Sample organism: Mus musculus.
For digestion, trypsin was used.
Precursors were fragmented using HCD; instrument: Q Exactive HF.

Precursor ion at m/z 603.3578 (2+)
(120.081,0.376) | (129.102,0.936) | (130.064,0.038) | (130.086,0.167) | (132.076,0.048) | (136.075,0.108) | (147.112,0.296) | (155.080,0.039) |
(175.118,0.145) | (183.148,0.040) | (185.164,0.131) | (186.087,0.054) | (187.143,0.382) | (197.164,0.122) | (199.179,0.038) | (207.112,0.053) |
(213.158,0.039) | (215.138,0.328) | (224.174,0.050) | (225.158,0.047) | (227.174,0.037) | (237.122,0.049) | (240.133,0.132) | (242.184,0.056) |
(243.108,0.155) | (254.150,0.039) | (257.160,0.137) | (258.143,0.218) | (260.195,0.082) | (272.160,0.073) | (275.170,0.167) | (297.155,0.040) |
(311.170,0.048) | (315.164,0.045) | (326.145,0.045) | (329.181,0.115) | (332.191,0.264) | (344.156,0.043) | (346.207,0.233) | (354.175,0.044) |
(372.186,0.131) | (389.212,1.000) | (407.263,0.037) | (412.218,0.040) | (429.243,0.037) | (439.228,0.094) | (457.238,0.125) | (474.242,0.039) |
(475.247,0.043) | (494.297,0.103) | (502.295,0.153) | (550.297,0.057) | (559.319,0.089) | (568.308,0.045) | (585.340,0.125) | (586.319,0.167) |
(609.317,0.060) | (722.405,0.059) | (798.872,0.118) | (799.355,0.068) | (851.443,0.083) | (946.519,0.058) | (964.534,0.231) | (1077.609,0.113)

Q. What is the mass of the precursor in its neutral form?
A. M = (m/z − 1.00728) × 2 = 1204.701 Da.

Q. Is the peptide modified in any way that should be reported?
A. No modifications to list.

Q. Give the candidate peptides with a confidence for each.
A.
- KLLELDSFLK	0.99

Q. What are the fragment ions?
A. 120.081 = F immonium, 129.102 = y1-H2O, 130.086 = y1-NH3, 147.112 = y1, 224.174 = b2-H2O, 225.158 = b2-NH3, 242.184 = b2, 260.195 = y2, 407.263 = y3, 494.297 = y4, 609.317 = y5, 722.405 = y6, 851.443 = y7, 946.519 = b8, 964.534 = y8, 1077.609 = y9